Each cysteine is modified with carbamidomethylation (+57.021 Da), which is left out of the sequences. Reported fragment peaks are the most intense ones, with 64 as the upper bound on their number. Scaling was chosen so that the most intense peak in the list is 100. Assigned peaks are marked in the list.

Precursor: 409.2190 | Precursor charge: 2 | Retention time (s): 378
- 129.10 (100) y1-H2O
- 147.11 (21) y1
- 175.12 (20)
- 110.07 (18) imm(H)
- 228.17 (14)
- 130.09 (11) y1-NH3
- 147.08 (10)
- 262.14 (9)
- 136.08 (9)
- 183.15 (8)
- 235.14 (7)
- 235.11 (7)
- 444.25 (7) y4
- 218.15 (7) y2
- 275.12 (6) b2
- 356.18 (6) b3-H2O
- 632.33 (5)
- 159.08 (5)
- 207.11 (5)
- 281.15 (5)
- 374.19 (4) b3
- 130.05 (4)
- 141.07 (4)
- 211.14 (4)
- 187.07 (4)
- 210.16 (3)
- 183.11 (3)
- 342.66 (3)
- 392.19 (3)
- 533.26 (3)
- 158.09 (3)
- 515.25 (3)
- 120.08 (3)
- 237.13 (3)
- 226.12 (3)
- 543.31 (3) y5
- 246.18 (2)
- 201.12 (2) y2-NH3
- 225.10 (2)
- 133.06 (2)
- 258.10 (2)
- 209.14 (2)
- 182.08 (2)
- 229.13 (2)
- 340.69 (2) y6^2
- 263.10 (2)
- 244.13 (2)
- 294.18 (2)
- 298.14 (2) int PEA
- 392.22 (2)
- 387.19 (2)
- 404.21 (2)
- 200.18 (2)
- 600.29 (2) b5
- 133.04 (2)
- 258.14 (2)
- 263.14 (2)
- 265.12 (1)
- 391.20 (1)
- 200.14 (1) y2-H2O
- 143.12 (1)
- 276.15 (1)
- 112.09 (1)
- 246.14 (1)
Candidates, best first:
1) HHVPEAK, confident
Modifications: none; Formula: C36H56N12O10; Calculated monoisotopic mass: 816.4242 Da; Precursor mass error: -1.0 ppm; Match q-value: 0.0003; Measured neutral mass: 816.423 Da; Order taken from the database: P4-E5

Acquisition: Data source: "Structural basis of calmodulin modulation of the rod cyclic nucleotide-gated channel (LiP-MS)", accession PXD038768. The sample derives from Bos taurus. Recorded for this sample: material: rod outer segment membranes. The peptides result from digestion with trypsin. Note that the data were acquired on Orbitrap Exploris 480 with HCD fragmentation.